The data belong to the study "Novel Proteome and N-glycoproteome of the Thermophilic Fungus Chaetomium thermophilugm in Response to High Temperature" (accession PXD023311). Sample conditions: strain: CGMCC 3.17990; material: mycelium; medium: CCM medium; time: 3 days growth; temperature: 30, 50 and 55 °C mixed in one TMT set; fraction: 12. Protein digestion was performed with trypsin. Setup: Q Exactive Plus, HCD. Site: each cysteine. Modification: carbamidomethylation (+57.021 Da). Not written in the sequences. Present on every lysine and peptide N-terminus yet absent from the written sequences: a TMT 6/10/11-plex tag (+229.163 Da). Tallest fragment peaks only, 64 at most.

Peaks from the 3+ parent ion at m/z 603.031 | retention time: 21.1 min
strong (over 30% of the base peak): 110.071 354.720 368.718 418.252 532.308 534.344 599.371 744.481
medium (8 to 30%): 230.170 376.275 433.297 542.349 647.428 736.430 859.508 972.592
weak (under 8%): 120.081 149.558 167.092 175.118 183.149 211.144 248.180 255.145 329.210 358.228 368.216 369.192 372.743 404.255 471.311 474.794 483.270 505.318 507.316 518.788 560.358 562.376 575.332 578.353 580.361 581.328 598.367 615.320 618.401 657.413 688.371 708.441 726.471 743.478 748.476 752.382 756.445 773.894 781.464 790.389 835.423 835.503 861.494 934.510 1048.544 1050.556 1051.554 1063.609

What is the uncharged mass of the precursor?
Multiplying (m/z − 1.00728) by 3 gives a neutral mass of 1806.071 Da.

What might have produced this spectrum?
GALAGHVIDPITGK
ID confidence: 0.99

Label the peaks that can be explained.
* 368.72 = b6^2
* 744.48 = y5
* 599.37 = b5
* 534.34 = y3
* 110.07 = imm H
* 532.31 = b9^2
* 418.25 = b7^2
* 859.51 = y6
* 736.43 = b6
* 433.30 = y2
* 972.59 = y7
* 230.17 = intact tag
* 376.28 = y1
* 647.43 = y4
* 542.35 = b4
* 1063.61 = b9
* 183.15 = PI-28 internal
* 471.31 = b3
* 474.79 = b8^2
* 372.74 = y5^2
* 835.50 = b7
* 211.14 = PI internal
* 358.23 = b2
* 726.47 = y5-18